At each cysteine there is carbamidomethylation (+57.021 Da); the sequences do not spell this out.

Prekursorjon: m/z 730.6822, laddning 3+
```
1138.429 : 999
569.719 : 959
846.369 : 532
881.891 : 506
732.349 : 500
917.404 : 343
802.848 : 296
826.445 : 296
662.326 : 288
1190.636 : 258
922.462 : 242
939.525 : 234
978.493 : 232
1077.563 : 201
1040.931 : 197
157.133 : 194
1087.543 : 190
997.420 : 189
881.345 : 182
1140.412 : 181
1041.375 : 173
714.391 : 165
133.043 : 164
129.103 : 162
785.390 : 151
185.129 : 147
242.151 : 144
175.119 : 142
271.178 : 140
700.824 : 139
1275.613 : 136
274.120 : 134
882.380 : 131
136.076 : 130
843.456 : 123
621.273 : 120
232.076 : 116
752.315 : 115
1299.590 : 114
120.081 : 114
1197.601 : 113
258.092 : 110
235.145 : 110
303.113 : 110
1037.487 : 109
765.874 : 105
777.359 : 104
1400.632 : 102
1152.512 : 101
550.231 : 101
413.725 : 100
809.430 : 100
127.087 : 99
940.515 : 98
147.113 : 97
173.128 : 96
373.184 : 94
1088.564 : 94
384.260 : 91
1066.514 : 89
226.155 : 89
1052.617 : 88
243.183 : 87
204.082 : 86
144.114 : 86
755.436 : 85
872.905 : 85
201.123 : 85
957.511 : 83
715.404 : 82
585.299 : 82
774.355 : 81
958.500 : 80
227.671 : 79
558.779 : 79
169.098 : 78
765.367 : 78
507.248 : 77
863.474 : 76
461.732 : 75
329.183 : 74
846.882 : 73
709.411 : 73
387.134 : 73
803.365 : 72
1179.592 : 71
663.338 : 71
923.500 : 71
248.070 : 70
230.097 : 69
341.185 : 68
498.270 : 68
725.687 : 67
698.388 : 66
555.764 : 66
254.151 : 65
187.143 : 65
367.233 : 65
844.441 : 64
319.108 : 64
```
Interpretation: ALGSPTK[Carbamyl]QLLPCEMACNEK [85%] or something else [15%]
PTMs: carbamylation on K7 | Chemical formula: C90H152N26O31S3 | Calculated mass: 2189.0279 Da | Mass error: -1.4 ppm | Explained intensity: 33% | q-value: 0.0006 | From protein: N-acetylneuraminate-9-phosphate synthase (NANS, Q9NR45) | Residues: 272-290 | Taxon: Homo sapiens | Observed mass: 2189.025 Da | Residues whose order the peaks leave open: A1-L2, P5-K7, C16-E18
Assigned peaks: 147.113 y1 +K | 550.231 y4 +CNE | 621.273 y5 +A | 752.315 y6 +M | 881.345 y7 +E | 1041.375 y8 +C | 1138.429 y9 +P | 569.719 y9++ | 185.129 b2 +AL | 242.151 b3 +G | 329.183 b4 +S | 698.388 b7 +PTK[Carbamyl] | 826.445 b8 +Q | 413.725 b8++ | 939.525 b9 +L | 1052.617 b10 +L | 785.390 b14++ | 129.103 y1-H2O | 341.185 b7-NH3++ | 809.430 b8-NH3 | 157.133 a2 | 387.134 int(PCE) | 498.270 int(PTK[Carbamyl]Q) | 133.043 immonium C(cam)

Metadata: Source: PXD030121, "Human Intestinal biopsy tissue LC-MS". The sample is from Homo sapiens. Recorded for this sample: material: colon biopsy tissue; clinical group: severe ulcerative colitis; treatment: none (no infliximab history). The digest was prepared with trypsin. How were the spectra acquired? On Orbitrap Exploris 480, using HCD.